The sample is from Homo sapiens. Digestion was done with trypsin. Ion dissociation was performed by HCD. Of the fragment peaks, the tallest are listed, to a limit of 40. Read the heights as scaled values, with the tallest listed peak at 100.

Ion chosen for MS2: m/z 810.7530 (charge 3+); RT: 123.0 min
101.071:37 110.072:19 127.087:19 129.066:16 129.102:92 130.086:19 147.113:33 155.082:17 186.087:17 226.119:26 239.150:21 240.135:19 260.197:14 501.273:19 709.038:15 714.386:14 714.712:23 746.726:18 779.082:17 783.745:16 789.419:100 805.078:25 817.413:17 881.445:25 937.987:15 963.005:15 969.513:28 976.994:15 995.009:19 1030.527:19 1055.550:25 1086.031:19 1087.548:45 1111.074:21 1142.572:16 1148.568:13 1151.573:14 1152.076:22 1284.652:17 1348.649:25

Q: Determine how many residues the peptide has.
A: The peptide has 22 residues.

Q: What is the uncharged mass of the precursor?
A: Result 2429.237 Da; calc: (m/z − 1.00728) × 3.

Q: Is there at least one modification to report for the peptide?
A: Modified: yes (oxidation on M19).

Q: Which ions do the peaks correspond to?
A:
ion	m/z
imm(Q)	101.07
y1-H2O	129.10
y1-NH3	130.09
y1	147.11
int. NA	186.09
b2-H2O	239.15
b2-NH3	240.14
y2	260.20
p-CH4SO(3+)	789.42
p-NH3(3+)	805.08
y15(2+)	817.41
y16(2+)	881.45
y17(2+)	937.99
y18-CH4SO(2+)	963.01
b9	969.51
b18(2+)	976.99
y18(2+)	995.01
y19(2+)	1030.53
y20-CH4SO(2+)	1055.55
b20(2+)	1086.03
y20(2+)	1087.55
b21(2+)	1142.57
y10	1148.57
y21(2+)	1151.57
y21(2+) isotope	1152.08
y12-CH4SO	1284.65
y12	1348.65

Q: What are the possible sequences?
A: KQNANLQTAIAEAEQRGEM[Oxidation]ALK (0.99)

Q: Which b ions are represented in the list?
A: b9, b18, b20 and b21.

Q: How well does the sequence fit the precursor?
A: The error is +1.6 ppm, given a calculated m/z of 810.7517.

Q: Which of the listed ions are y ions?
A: y1, y2, y10, y12, y15, y16, y17, y18, y19, y20 and y21.

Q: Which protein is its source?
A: Keratin, type II cytoskeletal 2 oral (KRT76, Q01546), residues 420 to 441.